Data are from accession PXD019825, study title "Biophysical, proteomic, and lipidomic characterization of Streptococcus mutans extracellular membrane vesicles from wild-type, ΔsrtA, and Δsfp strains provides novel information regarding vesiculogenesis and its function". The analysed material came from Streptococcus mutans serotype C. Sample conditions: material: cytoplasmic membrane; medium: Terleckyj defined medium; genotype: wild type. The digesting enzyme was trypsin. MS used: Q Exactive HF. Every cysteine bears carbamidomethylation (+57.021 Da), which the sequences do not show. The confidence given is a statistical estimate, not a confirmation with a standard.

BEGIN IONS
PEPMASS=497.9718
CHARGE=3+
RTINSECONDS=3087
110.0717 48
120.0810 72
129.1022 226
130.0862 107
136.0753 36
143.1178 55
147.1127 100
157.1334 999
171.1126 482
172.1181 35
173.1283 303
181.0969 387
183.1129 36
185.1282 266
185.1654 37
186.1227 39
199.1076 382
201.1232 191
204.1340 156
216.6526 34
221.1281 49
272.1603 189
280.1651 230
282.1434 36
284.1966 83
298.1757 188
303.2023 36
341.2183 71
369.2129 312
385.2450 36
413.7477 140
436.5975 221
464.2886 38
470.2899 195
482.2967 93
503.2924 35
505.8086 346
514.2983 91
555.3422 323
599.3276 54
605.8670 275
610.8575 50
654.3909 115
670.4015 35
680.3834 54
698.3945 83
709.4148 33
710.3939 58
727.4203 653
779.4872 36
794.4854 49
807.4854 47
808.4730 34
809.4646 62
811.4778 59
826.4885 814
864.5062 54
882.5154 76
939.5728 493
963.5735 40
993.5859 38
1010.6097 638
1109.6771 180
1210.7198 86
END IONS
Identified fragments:
147.1127  y1
204.1340  y2
303.2023  y3
514.2983  y5
670.4015  y6
727.4203  y7
826.4885  y8
413.7477  y8++
939.5728  y9
470.2899  y9++
1010.6097  y10
505.8086  y10++
1109.6771  y11
555.3422  y11++
1210.7198  y12
605.8670  y12++
654.3909  y13++
436.5975  y13+++
185.1282  b2
482.2967  b5
129.1022  y1-H2O
130.0862  y1-NH3
186.1227  y2-H2O
710.3939  y7-NH3
809.4646  y8-NH3
993.5859  y10-NH3
464.2886  b5-H2O
157.1334  a2
143.1178  internal VA-CO
171.1126  internal VA
173.1283  internal TV-CO
181.0969  internal PT-H2O
183.1129  internal TV-H2O
199.1076  internal PT
201.1232  internal TV
272.1603  internal TVA
280.1651  internal PTV-H2O
284.1966  internal VAI
298.1757  internal PTV
341.2183  internal AIVG
369.2129  internal PTVA
385.2450  internal TVAI
172.1181  internal VA isotope
Hits:
  ALPTVAIVGRPNVGK	99%
Modifications: none
Elemental formula: C67H118N20O18
Precursor error: +0.2 ppm
Share of listed intensity explained: 91%
Bond coverage: 12 of 14
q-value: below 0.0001
From protein: GTPase Der (der, Q8DS90)
Protein positions: 2-16
Organism: Streptococcus mutans
Observed mass: 1490.894 Da
Order not fixed by the main ion series: A1-L2, P11-N12